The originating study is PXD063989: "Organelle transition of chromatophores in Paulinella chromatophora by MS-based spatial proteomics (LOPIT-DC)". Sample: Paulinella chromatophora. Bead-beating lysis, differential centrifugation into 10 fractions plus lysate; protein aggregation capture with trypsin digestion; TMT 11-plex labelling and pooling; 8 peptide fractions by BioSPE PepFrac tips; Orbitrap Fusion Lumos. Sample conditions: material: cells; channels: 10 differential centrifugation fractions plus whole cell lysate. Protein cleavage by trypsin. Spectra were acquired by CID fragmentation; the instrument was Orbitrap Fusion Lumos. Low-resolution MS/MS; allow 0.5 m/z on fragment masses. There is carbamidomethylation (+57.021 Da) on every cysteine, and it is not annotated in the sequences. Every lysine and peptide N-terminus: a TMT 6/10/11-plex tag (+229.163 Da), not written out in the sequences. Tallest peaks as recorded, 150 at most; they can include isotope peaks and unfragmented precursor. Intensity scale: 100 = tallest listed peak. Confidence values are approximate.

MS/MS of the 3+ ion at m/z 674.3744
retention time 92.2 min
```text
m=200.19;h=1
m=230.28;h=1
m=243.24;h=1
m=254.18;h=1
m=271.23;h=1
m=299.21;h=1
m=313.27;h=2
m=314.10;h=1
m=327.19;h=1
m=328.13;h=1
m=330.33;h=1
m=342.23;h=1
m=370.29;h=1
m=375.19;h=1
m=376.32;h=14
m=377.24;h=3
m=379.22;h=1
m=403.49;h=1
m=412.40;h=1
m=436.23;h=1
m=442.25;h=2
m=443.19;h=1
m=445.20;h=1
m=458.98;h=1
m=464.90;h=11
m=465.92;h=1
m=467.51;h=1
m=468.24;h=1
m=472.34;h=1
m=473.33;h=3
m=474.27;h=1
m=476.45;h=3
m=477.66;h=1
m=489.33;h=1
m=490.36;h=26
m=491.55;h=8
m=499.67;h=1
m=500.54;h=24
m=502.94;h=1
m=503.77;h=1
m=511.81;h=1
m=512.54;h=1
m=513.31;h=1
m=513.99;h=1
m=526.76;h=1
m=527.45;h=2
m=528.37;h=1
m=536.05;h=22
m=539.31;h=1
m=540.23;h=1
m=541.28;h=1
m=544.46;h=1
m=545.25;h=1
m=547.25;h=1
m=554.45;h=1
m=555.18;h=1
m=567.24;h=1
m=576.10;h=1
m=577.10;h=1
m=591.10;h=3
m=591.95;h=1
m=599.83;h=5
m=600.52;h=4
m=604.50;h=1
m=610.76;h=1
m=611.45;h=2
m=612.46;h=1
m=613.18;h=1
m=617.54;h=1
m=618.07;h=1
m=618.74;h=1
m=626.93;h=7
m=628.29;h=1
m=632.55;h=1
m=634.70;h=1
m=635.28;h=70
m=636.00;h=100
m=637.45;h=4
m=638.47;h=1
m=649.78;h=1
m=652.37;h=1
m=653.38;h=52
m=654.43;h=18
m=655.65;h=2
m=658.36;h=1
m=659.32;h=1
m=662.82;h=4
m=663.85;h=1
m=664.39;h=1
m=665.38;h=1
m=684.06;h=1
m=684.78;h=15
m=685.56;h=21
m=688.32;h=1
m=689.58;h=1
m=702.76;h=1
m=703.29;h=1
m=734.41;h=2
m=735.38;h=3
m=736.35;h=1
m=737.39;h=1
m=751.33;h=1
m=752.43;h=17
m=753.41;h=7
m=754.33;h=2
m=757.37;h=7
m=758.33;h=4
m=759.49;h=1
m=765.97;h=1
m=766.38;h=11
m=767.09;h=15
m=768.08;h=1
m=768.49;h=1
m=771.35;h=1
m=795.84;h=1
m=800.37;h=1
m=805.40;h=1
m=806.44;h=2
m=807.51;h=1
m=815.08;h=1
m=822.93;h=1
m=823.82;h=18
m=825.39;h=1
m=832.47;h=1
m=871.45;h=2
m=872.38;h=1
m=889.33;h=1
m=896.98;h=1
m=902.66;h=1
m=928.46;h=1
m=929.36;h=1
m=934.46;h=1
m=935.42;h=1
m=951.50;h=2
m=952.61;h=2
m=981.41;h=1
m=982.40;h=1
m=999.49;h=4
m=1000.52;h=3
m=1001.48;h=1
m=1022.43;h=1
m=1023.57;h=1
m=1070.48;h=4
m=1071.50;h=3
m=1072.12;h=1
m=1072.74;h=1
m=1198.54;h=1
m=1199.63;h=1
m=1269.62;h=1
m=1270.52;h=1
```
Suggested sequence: ADELVNGAAQAVYNK (prob. 0.99)
Error: +0.9 ppm | Matched intensity: 59% | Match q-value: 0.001 | Observed mass: 2020.101 Da | Order taken from the database: A1-V5, N6-G7
Ions assigned: 635.28 = b11++, 653.38 = y3, 490.36 = y2, 500.54 = b8++, 536.05 = b9++, 823.82 = b14++, 654.43 = y3 iso1, 752.43 = y4, 684.78 = b12++, 376.32 = y1, 766.38 = b13++, 464.90 = b7++, 491.55 = y2 iso1, 753.41 = y4 iso1, 757.37 = b5, 599.83 = b10++, 999.49 = b8, 758.33 = b5 iso1, 1070.48 = b9, 377.24 = y1 iso1, 1071.50 = b9 iso1, 473.33 = y2-NH3, 1000.52 = b8 iso1, 476.45 = y6++, 735.38 = y4-NH3, 951.50 = y6, 736.35 = y4-NH3 iso1, 474.27 = y2-NH3 iso1